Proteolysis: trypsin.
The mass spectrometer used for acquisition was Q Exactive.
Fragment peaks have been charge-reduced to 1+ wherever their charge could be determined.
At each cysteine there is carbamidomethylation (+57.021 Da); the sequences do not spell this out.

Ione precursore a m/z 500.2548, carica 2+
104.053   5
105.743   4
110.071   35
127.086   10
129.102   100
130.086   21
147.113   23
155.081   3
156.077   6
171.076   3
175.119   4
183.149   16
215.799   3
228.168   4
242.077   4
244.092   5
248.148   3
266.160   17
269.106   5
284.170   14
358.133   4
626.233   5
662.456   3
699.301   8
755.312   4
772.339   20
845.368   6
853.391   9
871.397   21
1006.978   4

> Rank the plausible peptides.
KVNENMHK
Estimated probability: 95%
Other contenders: none found

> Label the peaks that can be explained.
129.10: y1-H2O | 110.07: imm H | 147.11: y1 | 871.40: y7 | 130.09: y1-NH3 | 772.34: y6 | 266.16: y2-H2O | 284.17: y2 | 853.39: b7 | 699.30: b6-NH3 | 269.11: internal-MH | 244.09: internal-NE | 104.05: imm M | 755.31: y6-NH3 | 358.13: internal-NEN | 228.17: b2